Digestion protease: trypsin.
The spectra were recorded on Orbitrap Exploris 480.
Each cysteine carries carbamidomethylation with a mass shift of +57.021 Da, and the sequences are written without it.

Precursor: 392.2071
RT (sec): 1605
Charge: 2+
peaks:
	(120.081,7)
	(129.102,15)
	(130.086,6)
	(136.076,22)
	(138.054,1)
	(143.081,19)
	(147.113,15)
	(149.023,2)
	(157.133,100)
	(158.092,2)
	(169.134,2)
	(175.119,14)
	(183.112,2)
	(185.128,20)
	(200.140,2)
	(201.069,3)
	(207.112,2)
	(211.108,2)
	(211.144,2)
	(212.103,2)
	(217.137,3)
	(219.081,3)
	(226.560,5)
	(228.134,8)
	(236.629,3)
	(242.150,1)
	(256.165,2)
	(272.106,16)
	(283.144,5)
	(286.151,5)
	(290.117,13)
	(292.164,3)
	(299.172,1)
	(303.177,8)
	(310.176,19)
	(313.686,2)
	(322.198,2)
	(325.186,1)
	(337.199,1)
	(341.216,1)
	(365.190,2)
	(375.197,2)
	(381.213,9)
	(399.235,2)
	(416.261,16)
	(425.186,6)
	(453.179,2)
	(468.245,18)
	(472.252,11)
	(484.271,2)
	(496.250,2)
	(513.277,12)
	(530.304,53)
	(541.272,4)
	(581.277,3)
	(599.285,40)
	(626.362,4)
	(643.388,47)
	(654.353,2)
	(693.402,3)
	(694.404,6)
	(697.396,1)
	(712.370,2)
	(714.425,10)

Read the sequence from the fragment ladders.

Precursor record: m/z 392.2071 | charge 2+ | neutral mass 782.400 Da.

The y ions, taken from the C-terminus, build up from water plus a proton (19.018):
y1 147.113: +128.095 = K
y2 310.176: +163.063 = Y
y3 381.213: +71.037 = A
y4 468.245: +87.032 = S
y5 599.285: +131.040 = M
y6 712.370: +113.085 = L/I
The whole peptide (MH+) lies 71.04 above the last y ion, matching A

The peptide comes out as AIMSAYK, calculated mass 782.400 Da. These steps cannot tell L from I.

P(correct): 99%
Peak annotations: 129.102 is y1-H2O; 130.086 is y1-NH3; 136.076 is Imm-Y; 147.113 is y1; 157.133 is a2; 185.128 is b2; 201.069 is int. MS-H2O; 219.081 is int. MS; 272.106 is int. MSA-H2O; 290.117 is int. MSA; 292.164 is y2-H2O; 310.176 is y2; 381.213 is y3; 453.179 is int. MSAY; 468.245 is y4; 581.277 is y5-H2O; 599.285 is y5; 712.370 is y6